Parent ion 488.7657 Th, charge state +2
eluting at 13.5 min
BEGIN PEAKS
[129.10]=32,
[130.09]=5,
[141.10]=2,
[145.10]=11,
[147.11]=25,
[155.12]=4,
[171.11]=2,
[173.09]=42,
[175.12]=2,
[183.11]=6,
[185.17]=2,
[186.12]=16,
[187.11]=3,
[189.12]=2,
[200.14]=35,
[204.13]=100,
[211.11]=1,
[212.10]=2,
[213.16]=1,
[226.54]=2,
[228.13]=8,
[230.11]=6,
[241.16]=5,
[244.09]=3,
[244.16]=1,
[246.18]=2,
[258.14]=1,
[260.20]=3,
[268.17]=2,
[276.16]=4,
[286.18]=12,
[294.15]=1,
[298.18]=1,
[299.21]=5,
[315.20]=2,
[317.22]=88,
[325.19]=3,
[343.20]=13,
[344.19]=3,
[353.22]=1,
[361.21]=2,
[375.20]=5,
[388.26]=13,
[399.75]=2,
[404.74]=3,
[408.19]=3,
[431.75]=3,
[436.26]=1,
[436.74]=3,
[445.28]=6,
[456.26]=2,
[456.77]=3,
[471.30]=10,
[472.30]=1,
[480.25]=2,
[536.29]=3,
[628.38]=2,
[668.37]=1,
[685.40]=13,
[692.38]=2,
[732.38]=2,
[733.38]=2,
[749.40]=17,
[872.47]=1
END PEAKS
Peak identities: y1 +K (147.11); y2 +M[+15.9949] (294.15); y3 +N (408.19); y4 +K (536.29); y6 +GV (692.38); y7 +G (749.40); y7^2 (375.20); y8^2 +L (431.75); b2 +NL (228.13); y1-H2O (129.10); y1-NH3 (130.09); y3-CH4SO (344.19); y6-CH4SO (628.38); y7-CH4SO (685.40); y8-CH4SO^2 (399.75); b2-NH3 (211.11); a2 (200.14); precursor-CH4SO^2 (456.77); precursor-NH3^2 (480.25)
Candidates:
- NLGGVKNM[+15.9949]K | secure, 99%
Monoisotopic mass: 975.5172 Da | Mass error: -0.3 ppm | Intensity explained: 29% | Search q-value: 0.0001 | Protein match: Small ribosomal subunit protein uS2 (rpsB, H9UEI6) | Residues: 147-155 | Residues the ladder does not order: G4-V5

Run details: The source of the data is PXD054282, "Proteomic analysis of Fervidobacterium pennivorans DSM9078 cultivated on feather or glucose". The sample analysed here came from Fervidobacterium pennivorans DSM 9078. Conditions of this sample: strain: DSM 9078; genome: CP003260. Digest: trypsin. The measurements were made on Orbitrap Exploris 480.